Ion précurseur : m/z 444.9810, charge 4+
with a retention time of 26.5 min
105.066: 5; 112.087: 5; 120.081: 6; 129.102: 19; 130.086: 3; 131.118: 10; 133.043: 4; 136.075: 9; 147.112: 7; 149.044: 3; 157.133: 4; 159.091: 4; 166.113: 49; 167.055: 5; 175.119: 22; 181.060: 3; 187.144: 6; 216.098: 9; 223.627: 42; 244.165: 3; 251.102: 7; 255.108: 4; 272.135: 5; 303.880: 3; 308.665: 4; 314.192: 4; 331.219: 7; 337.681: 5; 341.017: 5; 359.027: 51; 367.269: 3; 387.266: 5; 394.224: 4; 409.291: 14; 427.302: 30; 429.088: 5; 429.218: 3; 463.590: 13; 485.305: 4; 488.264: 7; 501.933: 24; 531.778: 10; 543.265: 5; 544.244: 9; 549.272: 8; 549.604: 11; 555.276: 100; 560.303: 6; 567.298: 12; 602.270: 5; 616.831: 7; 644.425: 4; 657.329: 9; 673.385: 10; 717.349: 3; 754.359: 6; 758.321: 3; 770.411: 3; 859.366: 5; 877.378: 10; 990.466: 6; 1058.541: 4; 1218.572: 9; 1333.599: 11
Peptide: LC[Carbamidomethyl]DRVASSTLLDDRR, high
Formula: C71H125N25O26S
Error: +0.0 ppm
Share of listed intensity explained: 52%
Cleavages seen: 12 of 14
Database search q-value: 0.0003
Protein's organism: Homo sapiens
Measured neutral mass: 1775.895 Da
Order not fixed by the main ion series: S8-T9, L11-D12
Assignments: 555.28 [y14^3]; 166.11 [y2^2]; 223.63 [y3^2]; 501.93 [y13^3]; 175.12 [y1]; 463.59 [y12^3]; 567.30 [y10^2]; 531.78 [y9^2]; 657.33 [y5-NH3]; 544.24 [y4-NH3]; 488.26 [y8^2]; 616.83 [y11^2]; 331.22 [y2]; 990.47 [b9]; 272.14 [y4-H2O^2]; 543.27 [y4-H2O]; 337.68 [y5^2]; 112.09 [imm. R-NH3]; 394.22 [y6^2]; 133.04 [imm. C(cam)]; 314.19 [y2-NH3]; 429.22 [y3-NH3]; 770.41 [y6-NH3]

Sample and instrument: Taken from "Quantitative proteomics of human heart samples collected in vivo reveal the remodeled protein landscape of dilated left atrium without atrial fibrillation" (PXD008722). Sample source (organism): Homo sapiens. Recorded for this sample: material: right atrium biopsy; clinical group: mitral valve regurgitation; fraction: 12. Digestion enzyme: trypsin. Fragment spectra were generated by HCD and measured on Q Exactive.